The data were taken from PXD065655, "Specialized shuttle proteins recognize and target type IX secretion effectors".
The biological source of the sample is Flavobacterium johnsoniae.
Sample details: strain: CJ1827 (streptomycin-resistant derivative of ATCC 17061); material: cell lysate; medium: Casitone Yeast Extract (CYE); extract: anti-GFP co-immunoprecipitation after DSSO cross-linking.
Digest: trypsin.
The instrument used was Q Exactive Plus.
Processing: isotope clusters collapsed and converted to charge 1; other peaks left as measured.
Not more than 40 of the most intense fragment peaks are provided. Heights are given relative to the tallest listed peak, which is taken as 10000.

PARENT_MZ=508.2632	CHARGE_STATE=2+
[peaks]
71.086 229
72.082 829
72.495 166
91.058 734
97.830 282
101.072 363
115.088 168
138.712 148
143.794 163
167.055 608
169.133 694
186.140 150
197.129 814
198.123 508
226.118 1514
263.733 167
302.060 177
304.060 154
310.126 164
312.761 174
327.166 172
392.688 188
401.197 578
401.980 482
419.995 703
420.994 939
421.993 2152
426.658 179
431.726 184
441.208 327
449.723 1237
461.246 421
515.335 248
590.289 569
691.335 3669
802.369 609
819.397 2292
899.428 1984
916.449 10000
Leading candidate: VPQTETQGR (0.99)
Formula: C41H70N14O16
Calculated monoisotopic mass: 1014.5094 Da
Precursor mass error: +2.4 ppm
Intensity explained: 75%
Taxon: Flavobacterium johnsoniae
Order taken from the database: T6-R9
Identified fragments: 72.082 immonium V, 101.072 immonium Q, 169.133 a2, 197.129 b2, 198.123 int PQ-CO, 226.118 int PQ, 327.166 int PQT, 401.197 y7-H2O²⁺, 449.723 y8-H2O²⁺, 461.246 y4, 590.289 y5, 691.335 y6, 802.369 y7-NH3, 819.397 y7, 899.428 y8-NH3, 916.449 y8